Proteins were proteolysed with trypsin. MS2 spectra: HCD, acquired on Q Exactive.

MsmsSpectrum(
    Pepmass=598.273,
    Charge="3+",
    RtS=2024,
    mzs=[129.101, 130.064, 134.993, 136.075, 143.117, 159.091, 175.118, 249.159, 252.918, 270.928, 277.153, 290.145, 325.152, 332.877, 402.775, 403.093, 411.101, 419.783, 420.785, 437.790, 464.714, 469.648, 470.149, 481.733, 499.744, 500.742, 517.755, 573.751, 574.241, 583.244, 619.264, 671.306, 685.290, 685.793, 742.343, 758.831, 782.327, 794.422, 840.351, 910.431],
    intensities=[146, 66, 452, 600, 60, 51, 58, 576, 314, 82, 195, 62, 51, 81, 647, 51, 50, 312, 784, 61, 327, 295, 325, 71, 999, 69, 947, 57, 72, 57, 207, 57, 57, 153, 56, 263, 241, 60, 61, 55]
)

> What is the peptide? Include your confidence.
IYFSEENKYAEEDR (0.99)

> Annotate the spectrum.
136.075 [imm(Y)], 175.118 [y1], 249.159 [a2], 277.153 [b2], 290.145 [y2], 619.264 [y5], 685.290 [y11++], 758.831 [y12++], 782.327 [y6], 840.351 [y13++], 910.431 [y7]

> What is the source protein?
LSM1-LSM7 complex subunit LSM1 (LSM1, P47017), residues 86 to 99.

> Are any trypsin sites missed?
Yes, 1: after K8.

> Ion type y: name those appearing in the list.
y1, y2, y5, y6, y7, y11, y12 and y13.